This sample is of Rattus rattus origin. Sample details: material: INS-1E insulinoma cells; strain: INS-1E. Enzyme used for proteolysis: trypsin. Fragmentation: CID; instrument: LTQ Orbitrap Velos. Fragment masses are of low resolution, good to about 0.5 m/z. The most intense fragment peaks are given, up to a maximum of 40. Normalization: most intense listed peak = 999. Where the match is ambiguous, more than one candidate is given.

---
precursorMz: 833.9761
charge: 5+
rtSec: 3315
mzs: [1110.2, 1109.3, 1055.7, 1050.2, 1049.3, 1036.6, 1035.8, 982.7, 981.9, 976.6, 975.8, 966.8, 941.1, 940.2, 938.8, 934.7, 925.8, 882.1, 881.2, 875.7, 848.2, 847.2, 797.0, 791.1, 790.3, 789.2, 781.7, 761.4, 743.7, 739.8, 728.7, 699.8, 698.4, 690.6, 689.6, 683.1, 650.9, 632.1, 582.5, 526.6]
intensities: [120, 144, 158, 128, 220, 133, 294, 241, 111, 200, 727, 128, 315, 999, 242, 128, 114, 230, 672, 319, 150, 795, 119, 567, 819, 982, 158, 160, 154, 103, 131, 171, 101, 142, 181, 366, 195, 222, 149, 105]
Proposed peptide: (+304.21)-IEHTYTGGVDSDLGEAM(+31.99)SDC(+57.02)DPDGPLM(+15.99)C(+57.02)HTTK(+304.21)
Certainty: very low
Other contenders: (+304.21)-IEHTYTGGVDSDLGEAM(+31.99)SDC(+57.02)DPDGPLMC(+57.02)H(+15.99)TTK(+304.21) (very low)
Observed mass: 4164.844 Da
Fragment assignments, taking the likeliest candidate:
- 582.5: b8²⁺
- 632.1: b9²⁺
- 683.1: y9²⁺
- 689.6: b10²⁺
- 789.2: y11²⁺
- 847.2: b13²⁺
- 875.7: b14²⁺
- 940.2: b15²⁺
- 975.8: b16²⁺
- 1109.3: y16²⁺